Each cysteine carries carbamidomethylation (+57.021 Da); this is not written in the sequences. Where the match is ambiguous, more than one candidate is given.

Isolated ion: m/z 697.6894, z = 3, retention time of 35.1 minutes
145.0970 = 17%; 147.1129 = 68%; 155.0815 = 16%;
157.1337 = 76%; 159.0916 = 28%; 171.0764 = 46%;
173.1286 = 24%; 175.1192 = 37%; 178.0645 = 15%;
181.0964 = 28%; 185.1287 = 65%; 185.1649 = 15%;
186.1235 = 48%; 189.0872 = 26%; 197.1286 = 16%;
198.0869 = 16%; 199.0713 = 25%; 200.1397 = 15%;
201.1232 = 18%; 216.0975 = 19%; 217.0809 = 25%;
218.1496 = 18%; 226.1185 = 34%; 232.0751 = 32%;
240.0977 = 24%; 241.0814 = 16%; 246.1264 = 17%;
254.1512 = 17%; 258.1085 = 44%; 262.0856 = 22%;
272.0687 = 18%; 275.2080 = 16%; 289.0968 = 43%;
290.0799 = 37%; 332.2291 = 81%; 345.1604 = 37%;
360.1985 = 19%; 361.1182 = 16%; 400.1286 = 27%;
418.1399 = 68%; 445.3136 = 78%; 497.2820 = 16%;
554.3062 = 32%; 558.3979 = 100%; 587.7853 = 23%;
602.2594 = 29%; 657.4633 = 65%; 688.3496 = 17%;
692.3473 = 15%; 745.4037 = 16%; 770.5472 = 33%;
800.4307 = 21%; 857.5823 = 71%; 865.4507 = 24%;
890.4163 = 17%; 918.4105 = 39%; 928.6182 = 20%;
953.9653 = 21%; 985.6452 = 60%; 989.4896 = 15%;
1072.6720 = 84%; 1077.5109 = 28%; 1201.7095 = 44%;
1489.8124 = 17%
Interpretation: IACEQCQESGASLVLLGKK - 0.99
Mods: only the fixed ones | Chemical formula: C87H151N25O30S2 | Precursor error: -1.7 ppm | Matched intensity: 74% | Bonds covered: 16 of 18 | Residues whose order the peaks leave open: E4-Q5, C6-Q7
Matched peaks: y1 147.1129 | a2 157.1337 | int SL-CO 173.1286 | b2 185.1287 | int GK 186.1235 | int ES-CO 189.0872 | int SGA-H2O 198.0869 | int ES-H2O 199.0713 | int SL 201.1232 | int SGA 216.0975 | int ES 217.0809 | int AC 232.0751 | int EQ-H2O 240.0977 | int EQ 258.1085 | int CE-CO 262.0856 | int CE-H2O 272.0687 | y2 275.2080 | int QC 289.0968 | int CE 290.0799 | y3 332.2291 | b3 345.1604 | int ACE 361.1182 | int CEQ-H2O 400.1286 | int CEQ 418.1399 | y4 445.3136 | y5 558.3979 | b5 602.2594 | y6 657.4633 | y14++ 745.4037 | y7 770.5472 | y15-H2O++ 800.4307 | y8 857.5823 | y16-NH3++ 865.4507 | y9 928.6182 | y17++ 953.9653 | y10 985.6452 | y18++ 989.4896 | y11 1072.6720 | y12 1201.7095 | y14 1489.8124

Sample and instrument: The sample originates from Homo sapiens. The proteins had been digested by trypsin. Tandem mass spectra were obtained by HCD.